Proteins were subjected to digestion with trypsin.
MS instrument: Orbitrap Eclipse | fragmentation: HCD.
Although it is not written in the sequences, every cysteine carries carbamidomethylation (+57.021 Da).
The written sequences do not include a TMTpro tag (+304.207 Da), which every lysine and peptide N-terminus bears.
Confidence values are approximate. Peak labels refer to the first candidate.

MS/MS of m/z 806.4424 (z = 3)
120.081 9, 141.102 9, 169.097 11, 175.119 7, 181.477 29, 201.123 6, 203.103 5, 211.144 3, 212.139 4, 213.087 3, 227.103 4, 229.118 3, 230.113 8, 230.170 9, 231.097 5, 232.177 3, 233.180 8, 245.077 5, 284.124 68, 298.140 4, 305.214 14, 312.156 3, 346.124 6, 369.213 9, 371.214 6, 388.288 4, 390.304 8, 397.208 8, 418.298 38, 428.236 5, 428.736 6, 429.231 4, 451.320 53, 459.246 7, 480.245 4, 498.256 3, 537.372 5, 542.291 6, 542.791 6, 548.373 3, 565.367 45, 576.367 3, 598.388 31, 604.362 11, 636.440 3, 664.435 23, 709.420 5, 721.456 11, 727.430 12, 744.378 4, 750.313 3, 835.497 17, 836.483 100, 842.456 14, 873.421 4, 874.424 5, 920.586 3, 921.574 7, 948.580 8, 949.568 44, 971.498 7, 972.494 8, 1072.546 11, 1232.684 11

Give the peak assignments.
y1 +K (451.320), y2 +F (598.388), y3 +E (727.430), y4 +D (842.456), y5 +E (971.498), y6 +T (1072.546), b1 +L (418.298), b2 +F (565.367), b3 +V (664.435), b4 +G (721.456), b5 +N(+0.98) (836.483), b6 +L (949.568), b9 +PAD (1232.684), y3-H2O (709.420), a1 (390.304), a2 (537.372), a3 (636.440), a6 (921.574), int(PA-CO) (141.102), int(PA) (169.097), int(N(+0.98)L-CO) (201.123), int(TE-CO) (203.103), int(LP) (211.144), int(TE-H2O) (213.087), int(N(+0.98)L) (229.118), int(TE) (231.097), int(ED) (245.077), int(PAD) (284.124), int(TED) (346.124), int(N(+0.98)LPA) (397.208), int(PADIT) (498.256), Imm-F (120.081), intact tag (305.214), y5+i (972.494)

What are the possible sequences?
LFVGN(+0.98)LPADITEDEFK - 0.98

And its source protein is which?
Splicing factor, proline- and glutamine-rich (SFPQ, P23246, Homo sapiens), residues 299 to 314 (other genes whose proteins hold it: 1).